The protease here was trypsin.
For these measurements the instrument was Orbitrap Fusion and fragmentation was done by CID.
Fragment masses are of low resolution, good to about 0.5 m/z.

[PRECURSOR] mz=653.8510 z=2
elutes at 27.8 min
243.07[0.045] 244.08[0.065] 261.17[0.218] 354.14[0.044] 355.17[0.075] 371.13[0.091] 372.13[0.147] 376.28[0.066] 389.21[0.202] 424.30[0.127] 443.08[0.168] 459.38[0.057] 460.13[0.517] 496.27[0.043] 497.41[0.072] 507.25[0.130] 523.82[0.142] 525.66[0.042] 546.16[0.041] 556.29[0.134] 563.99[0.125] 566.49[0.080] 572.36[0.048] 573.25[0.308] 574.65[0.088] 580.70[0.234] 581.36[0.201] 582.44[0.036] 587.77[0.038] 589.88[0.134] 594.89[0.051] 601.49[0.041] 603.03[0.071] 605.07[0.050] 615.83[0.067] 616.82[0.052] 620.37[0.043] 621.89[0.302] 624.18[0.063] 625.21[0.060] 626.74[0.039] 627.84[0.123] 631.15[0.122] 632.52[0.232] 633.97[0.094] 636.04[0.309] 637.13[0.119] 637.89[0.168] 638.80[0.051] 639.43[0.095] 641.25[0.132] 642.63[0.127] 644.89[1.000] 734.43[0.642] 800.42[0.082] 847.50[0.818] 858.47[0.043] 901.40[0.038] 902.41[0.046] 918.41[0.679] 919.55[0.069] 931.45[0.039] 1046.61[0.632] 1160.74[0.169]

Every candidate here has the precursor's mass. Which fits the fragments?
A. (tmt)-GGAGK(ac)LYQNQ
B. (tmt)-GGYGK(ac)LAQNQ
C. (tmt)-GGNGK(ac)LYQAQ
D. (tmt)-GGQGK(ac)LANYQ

(tmt)-GGYGK(ac)LAQNQ, choice B. Matched b and y fragment ions: 9 for A, 16 for B, 3 for C and 4 for D.

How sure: confident
Ion assignments: 243.07 y2-H2O, 244.08 y2-NH3, 261.17 y2, 371.13 y3-H2O, 372.13 y3-NH3 or y6 2+, 389.21 y3, 424.30 b6 2+, 460.13 y4, 507.25 b3, 523.82 b8 2+, 546.16 b4-H2O, 556.29 y5-NH3, 573.25 y5, 644.89 p-H2O 2+, 734.43 b5, 800.42 y7, 847.50 b6, 918.41 b7, 919.55 b7 isotope, 1046.61 b8, 1160.74 b9